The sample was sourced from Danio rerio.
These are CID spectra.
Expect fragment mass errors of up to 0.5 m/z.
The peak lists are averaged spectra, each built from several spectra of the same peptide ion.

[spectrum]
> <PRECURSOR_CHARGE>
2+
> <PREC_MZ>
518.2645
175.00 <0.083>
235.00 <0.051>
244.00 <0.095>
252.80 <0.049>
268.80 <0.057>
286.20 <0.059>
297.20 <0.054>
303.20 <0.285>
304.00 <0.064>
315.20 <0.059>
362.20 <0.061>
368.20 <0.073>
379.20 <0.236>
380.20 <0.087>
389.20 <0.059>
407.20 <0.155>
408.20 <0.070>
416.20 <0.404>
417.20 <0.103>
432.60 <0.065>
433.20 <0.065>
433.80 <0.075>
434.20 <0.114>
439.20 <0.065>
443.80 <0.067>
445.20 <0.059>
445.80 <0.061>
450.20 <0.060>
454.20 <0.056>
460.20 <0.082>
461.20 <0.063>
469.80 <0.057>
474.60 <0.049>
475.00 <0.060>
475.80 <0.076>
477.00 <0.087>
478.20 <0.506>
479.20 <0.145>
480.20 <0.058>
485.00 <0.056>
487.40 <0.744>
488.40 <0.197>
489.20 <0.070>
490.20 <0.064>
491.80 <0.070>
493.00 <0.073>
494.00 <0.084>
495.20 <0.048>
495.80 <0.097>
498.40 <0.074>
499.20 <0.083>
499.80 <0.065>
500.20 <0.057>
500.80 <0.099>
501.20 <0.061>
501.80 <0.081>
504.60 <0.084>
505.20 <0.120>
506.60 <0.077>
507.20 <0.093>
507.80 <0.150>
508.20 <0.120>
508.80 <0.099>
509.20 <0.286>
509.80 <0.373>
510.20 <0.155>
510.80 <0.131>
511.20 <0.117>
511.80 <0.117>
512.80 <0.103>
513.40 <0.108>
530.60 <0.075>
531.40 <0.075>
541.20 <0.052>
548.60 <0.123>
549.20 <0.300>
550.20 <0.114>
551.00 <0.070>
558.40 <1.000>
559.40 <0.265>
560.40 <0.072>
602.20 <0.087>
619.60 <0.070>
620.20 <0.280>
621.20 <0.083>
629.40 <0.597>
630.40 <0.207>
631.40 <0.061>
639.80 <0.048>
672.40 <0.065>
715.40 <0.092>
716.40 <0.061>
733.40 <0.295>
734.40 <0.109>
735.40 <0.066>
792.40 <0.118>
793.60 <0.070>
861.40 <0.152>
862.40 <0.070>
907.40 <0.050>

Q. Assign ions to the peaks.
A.
175.00	y1
244.00	b3
286.20	y2-NH3
303.20	y2
379.20	a4
389.20	b4-H2O
407.20	b4
416.20	y3
417.20	y3 isotope
450.20	a5
460.20	b5-H2O
478.20	b5
479.20	b5 isotope
487.40	y4
488.40	y4 isotope
509.20	p-H2O^2
549.20	b6
550.20	b6 isotope
558.40	y5
559.40	y5 isotope
602.20	b7-H2O
620.20	b7
621.20	b7 isotope
629.40	y6
630.40	y6 isotope
715.40	b8-H2O
733.40	b8
734.40	b8 isotope
792.40	y7
793.60	y7 isotope
861.40	b9
862.40	b9 isotope
907.40	y8

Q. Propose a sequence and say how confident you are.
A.
1. AGDYAAALQR (confidence 0.99)

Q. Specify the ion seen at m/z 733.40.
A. Identity of m/z 733.40: b8 - the first 8 residues (AGDYAAAL), charge 1+.

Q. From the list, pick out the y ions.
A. y1, y2, y3, y4, y5, y6, y7 and y8.

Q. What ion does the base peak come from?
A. The signal at m/z 558.40 is annotated y5: the last 5 residues (AALQR), charge 1+.

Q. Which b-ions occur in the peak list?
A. b3, b4, b5, b6, b7, b8 and b9.